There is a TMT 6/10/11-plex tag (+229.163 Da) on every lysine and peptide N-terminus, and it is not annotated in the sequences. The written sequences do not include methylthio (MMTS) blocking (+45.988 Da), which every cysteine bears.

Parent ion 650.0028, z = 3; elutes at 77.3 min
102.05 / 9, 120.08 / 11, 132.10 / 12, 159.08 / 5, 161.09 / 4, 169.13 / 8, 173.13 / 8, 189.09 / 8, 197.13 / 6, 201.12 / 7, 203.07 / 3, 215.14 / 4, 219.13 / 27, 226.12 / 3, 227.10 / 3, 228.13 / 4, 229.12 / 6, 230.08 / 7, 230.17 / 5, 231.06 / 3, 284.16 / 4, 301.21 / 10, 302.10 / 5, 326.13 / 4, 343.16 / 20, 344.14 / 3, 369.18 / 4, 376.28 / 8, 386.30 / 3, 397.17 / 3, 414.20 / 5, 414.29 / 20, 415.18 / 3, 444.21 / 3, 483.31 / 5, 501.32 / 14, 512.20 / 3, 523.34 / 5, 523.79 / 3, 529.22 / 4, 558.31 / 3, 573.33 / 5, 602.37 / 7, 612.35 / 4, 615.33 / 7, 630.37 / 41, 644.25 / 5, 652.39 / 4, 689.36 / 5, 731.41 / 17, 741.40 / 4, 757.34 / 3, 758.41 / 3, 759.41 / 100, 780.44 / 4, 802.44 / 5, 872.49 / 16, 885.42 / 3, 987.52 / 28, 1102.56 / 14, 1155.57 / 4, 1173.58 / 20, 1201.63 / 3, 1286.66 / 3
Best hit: AISEELDN(+0.98)ALNDITSL
Confidence: confident
Also possible: none in contention
Modifications: deamidation on N8
Chemical formula: C80[13C]4H139N18[15N]O33
Calculated mass: 1946.9887 Da
Bonds covered: 11 of 15
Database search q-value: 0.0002
Protein: Tropomyosin beta chain (Tpm2, P58774)
Location: 269-284
Organism: Mus musculus
Residues the ladder does not order: N8-A9, N11-T14
Ion assignments: 132.10 -> y1; 219.13 -> y2; 301.21 -> b1; 414.29 -> b2; 501.32 -> b3; 630.37 -> b4; 759.41 -> b5; 872.49 -> b6; 987.52 -> b7; 1173.58 -> b9; 1286.66 -> b10; 201.12 -> y2-H2O; 483.31 -> b3-H2O; 612.35 -> b4-H2O; 741.40 -> b5-H2O; 1155.57 -> b9-H2O; 386.30 -> a2; 602.37 -> a4; 731.41 -> a5; 161.09 -> internal TS-CO; 189.09 -> internal TS; 197.13 -> internal IT-H2O; 203.07 -> internal DN(+0.98)-CO; 215.14 -> internal IT; 228.13 -> internal LN; 229.12 -> internal LD; 230.08 -> internal ND; 231.06 -> internal DN(+0.98); 302.10 -> internal DN(+0.98)A; 343.16 -> internal LND; 344.14 -> internal LDN(+0.98); 414.20 -> internal N(+0.98)ALN; 415.18 -> internal LDN(+0.98)A; 444.21 -> internal NDIT; 102.05 -> Imm-E; 230.17 -> intact tag

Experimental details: Biological source: Mus musculus. Experimental condition: strain: C57BL/6J; material: quadriceps muscle; extract: TiO2 phosphopeptide enrichment (acetyl-lysine flow-through); sex: female; mixed groups: young, aged, aged + Corylin, pooled reference. The digest was prepared with trypsin. The instrument in this experiment was Orbitrap Fusion Lumos.